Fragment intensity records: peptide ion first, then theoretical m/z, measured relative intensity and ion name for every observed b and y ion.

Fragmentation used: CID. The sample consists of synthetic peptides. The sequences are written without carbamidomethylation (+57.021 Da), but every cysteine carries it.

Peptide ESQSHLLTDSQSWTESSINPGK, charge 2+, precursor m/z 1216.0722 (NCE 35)
	415.230   166 y4
	432.173   55 b4
	528.314   55 y5
	569.231   139 b5
	603.293   55 y11(2+)
	615.346   111 y6
	657.302   55 b12(2+)
	667.323   83 y12(2+)
	682.315   389 b6
	702.378   250 y7
	710.839   111 y13(2+)
	750.342   139 b13(2+)
	768.352   389 y14(2+)
	795.400   389 b7
	800.866   28 b14(2+)
	818.876   55 y15(2+)
	831.421   166 y8
	865.387   55 b15(2+)
	875.418   83 y16(2+)
	896.447   166 b8
	908.903   28 b16(2+)
	932.468   555 y9
	952.419   55 b17(2+)
	1000.490   278 y18(2+)
	1011.474   583 b9
	1044.006   194 y19(2+)
	1065.982   166 b19(2+)
	1098.506   111 b10
	1108.035   222 y20(2+)
	1118.548   389 y10
	1143.019   166 b21(2+)
	1151.551   472 y21(2+)
	1205.580   361 y11
	1226.565   55 b11
	1313.597   166 b12
	1333.638   139 y12
	1420.670   999 y13
	1499.676   166 b13
	1535.697   361 y14
	1600.724   166 b14
	1636.745   611 y15
	1729.766   139 b15
	1749.829   638 y16
	1816.798   28 b16
	1862.913   222 y17
	1903.830   28 b17

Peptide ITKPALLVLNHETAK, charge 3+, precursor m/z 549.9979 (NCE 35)
	215.139   50 b2
	218.150   20 y2
	256.166   20 b5(2+)
	293.153   20 y5(2+)
	319.198   20 y3
	343.234   30 b3
	350.175   20 y6(2+)
	369.250   70 b7(2+)
	406.717   110 y7(2+)
	418.784   30 b8(2+)
	440.287   20 b4
	448.240   50 y4
	456.251   110 y8(2+)
	475.326   80 b9(2+)
	511.324   30 b5
	512.793   260 y9(2+)
	532.347   410 b10(2+)
	569.335   50 y10(2+)
	585.299   70 y5
	600.877   60 b11(2+)
	604.854   20 y11(2+)
	624.408   70 b6
	653.380   999 y12(2+)
	665.398   50 b12(2+)
	699.342   210 y6
	715.922   50 b13(2+)
	717.427   759 y13(2+)
	737.492   120 b7
	751.440   50 b14(2+)
	767.951   330 y14(2+)
	812.426   170 y7
	836.560   100 b8
	911.495   50 y8
	949.644   20 b9
	1024.579   10 y9

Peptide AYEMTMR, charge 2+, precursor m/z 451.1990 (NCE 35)
	175.119   20 y1
	235.108   380 b2
	306.159   50 y2
	334.149   20 y5(2+)
	364.150   140 b3
	407.207   130 y3
	415.680   60 y6(2+)
	495.191   50 b4
	538.248   310 y4
	596.238   30 b5
	667.290   999 y5
	727.279   20 b6

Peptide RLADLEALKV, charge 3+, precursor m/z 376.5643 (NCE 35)
	118.086   70 y1
	171.118   160 b3(2+)
	215.655   70 y4(2+)
	228.632   50 b4(2+)
	246.181   100 y2
	270.192   10 b2
	280.176   150 y5(2+)
	285.174   210 b5(2+)
	336.718   70 y6(2+)
	341.230   210 b3
	349.695   679 b6(2+)
	359.265   450 y3
	385.214   280 b7(2+)
	394.232   30 y7(2+)
	430.302   999 y4
	441.756   80 b8(2+)
	456.257   300 b4
	486.292   10 y9(2+)
	505.803   460 b9(2+)
	559.345   200 y5
	569.341   300 b5
	698.383   70 b6
	769.420   20 b7
	882.504   50 b8

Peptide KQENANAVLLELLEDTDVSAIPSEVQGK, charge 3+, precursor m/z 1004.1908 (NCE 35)
	431.261   20 y4
	744.389   999 y7
	756.363   10 b7
	855.432   20 b8
	857.473   190 y8
	891.468   20 b16(2+)
	928.510   80 y9
	948.981   60 b17(2+)
	968.516   20 b9
	1015.542   90 y10
	1042.031   50 b19(2+)
	1077.550   190 b20(2+)
	1078.570   60 y20(2+)
	1114.610   30 y11
	1134.092   819 b21(2+)
	1229.637   20 y12
	1290.656   30 b24(2+)
	1340.190   50 b25(2+)
	1404.219   40 b26(2+)

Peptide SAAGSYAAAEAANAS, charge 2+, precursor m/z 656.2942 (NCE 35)
	291.130   208 y3
	362.167   167 y4
	374.167   125 b5
	433.204   500 y5
	537.230   375 b6
	562.247   874 y6
	608.267   333 b7
	633.284   916 y7
	679.305   541 b8
	704.321   458 y8
	750.342   832 b9
	775.358   333 y9
	879.384   999 b10
	938.421   208 y10
	950.421   458 b11
	1021.458   708 b12
	1025.453   42 y11
	1082.475   167 y12
	1135.501   333 b13

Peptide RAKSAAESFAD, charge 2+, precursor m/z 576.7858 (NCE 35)
	205.082   80 y2
	228.146   50 b2
	257.658   20 b5(2+)
	293.177   30 b6(2+)
	352.150   90 y3
	356.240   120 b3
	357.698   140 b7(2+)
	401.214   260 b8(2+)
	439.182   90 y4
	443.272   100 b4
	474.749   849 b9(2+)
	498.735   80 y10(2+)
	510.267   999 b10(2+)
	514.310   200 b5
	568.225   430 y5
	585.347   240 b6
	639.262   10 y6
	710.299   10 y7
	714.389   779 b7
	797.331   10 y8
	801.421   360 b8
	925.426   60 y9
	948.490   190 b9
	996.463   30 y10

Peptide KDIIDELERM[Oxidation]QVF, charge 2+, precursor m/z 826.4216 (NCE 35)
	357.213   20 b3
	470.297   30 b4
	540.249   10 y4
	585.324   90 b5
	630.319   20 b10(2+)
	694.348   170 b11(2+)
	696.350   90 y5
	714.367   30 b6
	743.882   999 b12(2+)
	762.374   20 y12(2+)
	938.476   50 y7
	956.494   90 b8
	1067.519   120 y8
	1112.595   50 b9
	1182.546   90 y9
	1259.630   40 b10
	1295.630   40 y10
	1408.714   30 y11
	1523.741   30 y12

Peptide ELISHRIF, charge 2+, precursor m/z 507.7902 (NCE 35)
	166.086   30 y1
	243.134   350 b2
	279.170   60 y2
	286.669   80 y4(2+)
	330.185   240 y5(2+)
	356.218   90 b3
	368.709   120 b6(2+)
	386.727   689 y6(2+)
	425.251   639 b7(2+)
	435.271   290 y3
	443.250   260 b4
	572.330   360 y4
	580.309   50 b5
	659.362   999 y5
	736.410   100 b6
	772.446   410 y6
	849.494   30 b7